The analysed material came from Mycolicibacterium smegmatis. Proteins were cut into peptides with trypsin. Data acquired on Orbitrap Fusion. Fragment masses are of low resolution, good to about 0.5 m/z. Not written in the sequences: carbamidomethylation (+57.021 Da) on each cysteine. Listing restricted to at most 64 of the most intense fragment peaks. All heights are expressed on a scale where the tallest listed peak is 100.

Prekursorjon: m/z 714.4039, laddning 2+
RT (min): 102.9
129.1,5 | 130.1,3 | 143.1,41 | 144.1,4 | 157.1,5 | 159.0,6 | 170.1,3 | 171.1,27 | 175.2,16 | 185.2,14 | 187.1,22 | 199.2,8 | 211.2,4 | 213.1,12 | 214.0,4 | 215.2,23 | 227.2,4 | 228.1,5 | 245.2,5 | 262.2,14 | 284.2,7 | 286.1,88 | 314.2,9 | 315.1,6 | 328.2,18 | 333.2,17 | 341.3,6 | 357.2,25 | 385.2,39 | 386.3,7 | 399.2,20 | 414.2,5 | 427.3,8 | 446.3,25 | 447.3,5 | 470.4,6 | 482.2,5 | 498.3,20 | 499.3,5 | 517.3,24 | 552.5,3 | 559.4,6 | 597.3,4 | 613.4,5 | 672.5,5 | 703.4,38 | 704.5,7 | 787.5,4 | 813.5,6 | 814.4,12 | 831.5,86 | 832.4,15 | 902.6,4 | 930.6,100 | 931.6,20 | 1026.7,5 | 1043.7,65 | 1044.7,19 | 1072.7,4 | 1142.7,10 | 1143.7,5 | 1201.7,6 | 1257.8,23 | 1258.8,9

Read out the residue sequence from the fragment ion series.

Converting the precursor at m/z 714.4039 (2+) to neutral mass gives 1426.793 Da.

Reading from the C-terminal end, the y series starts at water plus a proton (19.018):
y1 175.2: +156.2 = R
y2 262.2: +87.0 = S
y3 333.2: +71.0 = A
y4 446.3: +113.1 = L/I
y5 517.3: +71.0 = A
y6 703.4: +186.1 = W
y7 831.5: +128.1 = K/Q
y8 930.6: +99.1 = V
y9 1043.7: +113.1 = L/I
y10 1142.7: +99.0 = V
y11 1257.8: +115.1 = D
From the last y ion up to MH+: 170.0 = a gap (could be A + V, or G + L/I, in either order)

For the b series, read from the N-terminus and start from a proton (1.007):
b2 171.1: +170.1 = a gap (could be A + V, or G + L/I, in either order)
b3 286.1: +115.0 = D
b4 385.2: +99.1 = V
b5 498.3: +113.1 = L/I
b6 597.3: +99.0 = V

That gives [170.1 Da]DVLV(K/Q)WALASR; these steps do not settle the rest. Any L could be I.

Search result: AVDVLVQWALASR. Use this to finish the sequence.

170.1 Da is AV, whose residues add up to 170.106.
Total: 1426.793 Da calculated, 1426.793 Da from the precursor.

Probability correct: 0.99
Interpreted peaks: y8 930.6 | b3 286.1 | y7 831.5 | y9 1043.7 | a2 143.1 | b4 385.2 | y6 703.4 | b2 171.1 | a4 357.2 | y4 446.3 | y5 517.3 | y11 1257.8 | b5 498.3 | y8 isotope 931.6 | y9 isotope 1044.7 | y3 333.2 | y1 175.2 | y7 isotope 832.4 | y2 262.2 | y7-NH3 814.4 | y10 1142.7 | y11 isotope 1258.8 | b4 isotope 386.3 | y6 isotope 704.5 | y7-H2O 813.5 | imm(W) 159.0 | a5 470.4 | y4 isotope 447.3 | y2-NH3 245.2 | y10 isotope 1143.7 | y9-NH3 1026.7 | y1-H2O 157.1 | b6 597.3